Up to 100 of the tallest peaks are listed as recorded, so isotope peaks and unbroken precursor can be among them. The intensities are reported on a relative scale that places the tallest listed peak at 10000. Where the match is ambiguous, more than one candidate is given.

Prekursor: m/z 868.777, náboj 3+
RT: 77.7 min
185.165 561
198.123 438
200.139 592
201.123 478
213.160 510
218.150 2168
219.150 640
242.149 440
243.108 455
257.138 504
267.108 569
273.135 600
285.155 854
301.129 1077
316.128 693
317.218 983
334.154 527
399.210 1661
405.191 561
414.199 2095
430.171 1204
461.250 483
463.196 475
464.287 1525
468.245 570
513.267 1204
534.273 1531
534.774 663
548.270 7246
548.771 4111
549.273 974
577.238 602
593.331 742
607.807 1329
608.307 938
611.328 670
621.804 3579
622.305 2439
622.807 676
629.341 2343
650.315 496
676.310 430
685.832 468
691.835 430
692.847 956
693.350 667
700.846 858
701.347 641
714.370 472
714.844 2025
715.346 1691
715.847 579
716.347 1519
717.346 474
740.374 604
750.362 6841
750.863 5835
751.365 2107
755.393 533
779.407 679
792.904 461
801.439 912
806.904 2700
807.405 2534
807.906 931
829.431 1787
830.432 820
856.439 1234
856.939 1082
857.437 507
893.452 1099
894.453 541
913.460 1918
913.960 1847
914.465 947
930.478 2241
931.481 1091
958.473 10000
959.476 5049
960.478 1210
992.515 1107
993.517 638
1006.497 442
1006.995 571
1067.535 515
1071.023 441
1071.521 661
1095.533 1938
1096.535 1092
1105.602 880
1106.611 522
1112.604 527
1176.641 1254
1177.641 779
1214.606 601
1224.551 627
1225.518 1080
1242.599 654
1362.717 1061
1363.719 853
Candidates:
- [+57.0215]-NARPGYLEHFWALVNWEFVAK - moderate
Fragment annotation:
185.165 int. LV-CO
200.139 y(2)-H2O
201.123 y(2)-NH3
213.160 int. LV
218.150 y(2)
243.108 b(2)
267.108 int. EH
273.135 int. NW-CO
301.129 int. NW
316.128 int. WE
317.218 y(3)
334.154 int. FW
399.210 b(3)
405.191 int. FWA
430.171 int. NWE
463.196 int. WEF
464.287 y(4)
548.270 b(9) 2+
548.771 b(9) 2+ isotope
549.273 b(9) 2+ 2nd isotope
577.238 int. NWEF
593.331 y(5)
621.804 b(10) 2+
622.305 b(10) 2+ isotope
622.807 b(10) 2+ 2nd isotope
714.844 b(11) 2+
715.346 b(11) 2+ isotope
715.847 b(11) 2+ 2nd isotope
750.362 b(12) 2+
750.863 b(12) 2+ isotope
751.365 b(12) 2+ 2nd isotope
755.393 y(12) 2+
779.407 y(6)
801.439 a(7)
806.904 b(13) 2+
807.405 b(13) 2+ isotope
807.906 b(13) 2+ 2nd isotope
829.431 b(7)
830.432 b(7) isotope
856.439 b(14) 2+
856.939 b(14) 2+ isotope
857.437 b(14) 2+ 2nd isotope
893.452 y(7)
894.453 y(7) isotope
913.460 b(15) 2+
913.960 b(15) 2+ isotope
914.465 b(15) 2+ 2nd isotope
930.478 a(8)
931.481 a(8) isotope
958.473 b(8)
959.476 b(8) isotope
960.478 b(8) 2nd isotope
992.515 y(8)
993.517 y(8) isotope
1006.497 b(16) 2+
1006.995 b(16) 2+ isotope
1067.535 a(9)
1071.023 b(17) 2+
1071.521 b(17) 2+ isotope
1095.533 b(9)
1096.535 b(9) isotope
1105.602 y(9)
1106.611 y(9) isotope
1176.641 y(10)
1177.641 y(10) isotope
1214.606 a(10)
1242.599 b(10)
1362.717 y(11)
1363.719 y(11) isotope

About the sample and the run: Taxon: Escherichia coli. The proteins underwent trypsin digestion. Tandem mass spectra were obtained on Q Exactive by means of HCD fragmentation.